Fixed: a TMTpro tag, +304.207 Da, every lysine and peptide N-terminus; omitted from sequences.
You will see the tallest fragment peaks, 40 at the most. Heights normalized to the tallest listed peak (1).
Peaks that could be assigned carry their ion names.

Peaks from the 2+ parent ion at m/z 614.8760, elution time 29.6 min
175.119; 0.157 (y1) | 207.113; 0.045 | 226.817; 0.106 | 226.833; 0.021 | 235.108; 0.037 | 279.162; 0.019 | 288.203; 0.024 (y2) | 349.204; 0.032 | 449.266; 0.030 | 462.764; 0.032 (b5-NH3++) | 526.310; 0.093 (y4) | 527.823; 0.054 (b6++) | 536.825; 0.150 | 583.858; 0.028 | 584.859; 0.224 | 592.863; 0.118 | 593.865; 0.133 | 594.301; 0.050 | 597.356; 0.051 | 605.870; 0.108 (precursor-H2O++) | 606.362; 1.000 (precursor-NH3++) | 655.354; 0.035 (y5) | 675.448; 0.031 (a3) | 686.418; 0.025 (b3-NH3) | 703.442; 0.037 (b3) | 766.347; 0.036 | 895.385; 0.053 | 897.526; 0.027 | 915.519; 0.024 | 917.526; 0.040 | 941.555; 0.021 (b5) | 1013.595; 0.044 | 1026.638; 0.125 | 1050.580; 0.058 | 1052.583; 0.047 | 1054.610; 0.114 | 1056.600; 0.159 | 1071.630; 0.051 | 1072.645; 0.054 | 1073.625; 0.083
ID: IREHTLR (probable, 85%)
Modified residues: only the fixed ones | Elemental formula: C47[13C]7H94N16[15N]2O14 | Monoisotopic mass: 1227.7372 Da | Precursor error: +0.2 ppm | Share of listed intensity explained: 45% | Bond coverage: 4 of 6 | Residues whose order the peaks leave open: I1-R2, H4-T5

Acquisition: The digestion used trypsin. The spectra were recorded on Orbitrap Fusion Lumos.